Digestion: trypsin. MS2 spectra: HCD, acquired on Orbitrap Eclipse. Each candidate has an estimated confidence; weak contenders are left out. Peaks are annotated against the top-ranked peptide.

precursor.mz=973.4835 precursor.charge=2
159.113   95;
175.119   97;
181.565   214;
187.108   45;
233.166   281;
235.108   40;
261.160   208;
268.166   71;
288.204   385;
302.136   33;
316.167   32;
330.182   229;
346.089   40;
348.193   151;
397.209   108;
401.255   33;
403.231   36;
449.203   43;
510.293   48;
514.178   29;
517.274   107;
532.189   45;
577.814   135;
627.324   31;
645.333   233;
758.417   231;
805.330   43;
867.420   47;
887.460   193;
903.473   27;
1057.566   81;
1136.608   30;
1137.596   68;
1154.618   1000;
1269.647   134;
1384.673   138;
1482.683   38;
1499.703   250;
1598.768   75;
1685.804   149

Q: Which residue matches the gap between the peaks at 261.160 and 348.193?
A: For a gap of 87.033, the match is serine (S), with residue mass 87.032.

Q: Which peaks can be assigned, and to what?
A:
175.119 y1 +R
288.204 y2 +I
403.231 y3 +D
517.274 y4 +N
645.333 y5 +Q
758.417 y6 +I
887.460 y7 +E
1057.566 y8 +K(ac)
1154.618 y9 +P
577.814 y9 2+
1269.647 y10 +D
1384.673 y11 +D
1499.703 y12 +D
1598.768 y13 +V
1685.804 y14 +S
261.160 b2 +IF
348.193 b3 +S
627.324 y5-H2O
1136.608 y9-H2O
1137.596 y9-NH3
1482.683 y12-NH3
330.182 b3-H2O
233.166 a2
159.113 int. SV-CO
187.108 int. SV
235.108 int. FS
268.166 int. PK(ac)
302.136 int. SVD
346.089 int. DDD
397.209 int. PK(ac)E
449.203 int. FSVD
510.293 int. PK(ac)EI

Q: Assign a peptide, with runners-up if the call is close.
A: IFSVDDDPK(ac)EIQNDIR
Confidence: confident, 99%